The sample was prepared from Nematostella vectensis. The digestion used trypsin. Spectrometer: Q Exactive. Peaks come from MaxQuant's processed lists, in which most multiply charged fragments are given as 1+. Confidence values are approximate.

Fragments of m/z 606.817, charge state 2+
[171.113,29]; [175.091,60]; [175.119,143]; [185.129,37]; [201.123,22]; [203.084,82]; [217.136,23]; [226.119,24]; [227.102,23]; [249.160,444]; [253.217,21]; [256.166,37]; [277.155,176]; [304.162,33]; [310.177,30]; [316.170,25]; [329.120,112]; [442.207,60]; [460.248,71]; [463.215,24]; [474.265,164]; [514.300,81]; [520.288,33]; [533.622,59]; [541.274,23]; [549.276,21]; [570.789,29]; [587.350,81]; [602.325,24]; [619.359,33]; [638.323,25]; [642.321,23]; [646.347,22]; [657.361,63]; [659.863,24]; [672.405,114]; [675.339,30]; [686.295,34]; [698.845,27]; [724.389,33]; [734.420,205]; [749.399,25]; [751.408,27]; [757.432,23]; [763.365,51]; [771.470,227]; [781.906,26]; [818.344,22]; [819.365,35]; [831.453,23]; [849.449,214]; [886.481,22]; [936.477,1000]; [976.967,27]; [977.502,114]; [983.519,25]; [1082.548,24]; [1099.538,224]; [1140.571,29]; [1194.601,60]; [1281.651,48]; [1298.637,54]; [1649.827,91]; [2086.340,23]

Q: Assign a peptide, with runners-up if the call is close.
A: IYSDFLGLER 99%

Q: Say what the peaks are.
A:
| m/z | ion |
|---|---|
| 175.12 | y1 |
| 304.16 | y2 |
| 474.27 | y4 |
| 587.35 | y5 |
| 734.42 | y6 |
| 849.45 | y7 |
| 936.48 | y8 |
| 1099.54 | y9 |
| 277.16 | b2 |
| 541.27 | y9-H2O++ |
| 249.16 | a2 |
| 171.11 | int. LG |